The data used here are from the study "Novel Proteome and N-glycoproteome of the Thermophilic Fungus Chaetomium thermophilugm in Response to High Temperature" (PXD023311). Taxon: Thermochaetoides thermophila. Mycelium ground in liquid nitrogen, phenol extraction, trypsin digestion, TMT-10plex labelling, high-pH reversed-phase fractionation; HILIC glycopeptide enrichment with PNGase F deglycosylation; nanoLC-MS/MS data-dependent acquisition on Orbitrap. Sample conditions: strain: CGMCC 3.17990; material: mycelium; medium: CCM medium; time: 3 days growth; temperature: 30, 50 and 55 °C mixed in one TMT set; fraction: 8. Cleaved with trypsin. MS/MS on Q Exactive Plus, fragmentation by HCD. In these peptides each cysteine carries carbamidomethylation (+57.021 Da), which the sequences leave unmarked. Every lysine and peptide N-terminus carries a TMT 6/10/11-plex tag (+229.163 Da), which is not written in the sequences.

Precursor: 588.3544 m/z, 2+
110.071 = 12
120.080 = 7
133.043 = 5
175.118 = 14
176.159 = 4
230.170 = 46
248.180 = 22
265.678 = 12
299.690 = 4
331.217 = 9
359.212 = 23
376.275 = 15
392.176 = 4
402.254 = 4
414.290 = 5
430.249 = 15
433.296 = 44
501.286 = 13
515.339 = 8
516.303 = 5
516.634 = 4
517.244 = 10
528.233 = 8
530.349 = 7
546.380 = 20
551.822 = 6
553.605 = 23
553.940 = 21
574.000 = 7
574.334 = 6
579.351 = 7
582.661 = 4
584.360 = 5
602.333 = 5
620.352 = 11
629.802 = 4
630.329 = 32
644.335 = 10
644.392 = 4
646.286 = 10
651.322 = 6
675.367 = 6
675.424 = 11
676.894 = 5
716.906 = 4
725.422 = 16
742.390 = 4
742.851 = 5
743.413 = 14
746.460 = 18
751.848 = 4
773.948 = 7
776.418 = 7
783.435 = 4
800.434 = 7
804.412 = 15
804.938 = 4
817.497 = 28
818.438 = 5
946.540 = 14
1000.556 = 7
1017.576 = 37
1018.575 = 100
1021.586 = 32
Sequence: EAAELGK, 0.75; else EAAEIGK, 0.25
Measured neutral mass: 1174.694 Da
Peak labels for the first candidate: 230.170 -> cleaved tag; 331.217 -> a1; 359.212 -> b1; 376.275 -> y1; 402.254 -> a2; 430.249 -> b2; 433.296 -> y2; 501.286 -> b3; 546.380 -> y3; 579.351 -> p-H2O^2; 602.333 -> a4; 630.329 -> b4; 675.424 -> y4; 743.413 -> b5; 746.460 -> y5; 800.434 -> b6; 817.497 -> y6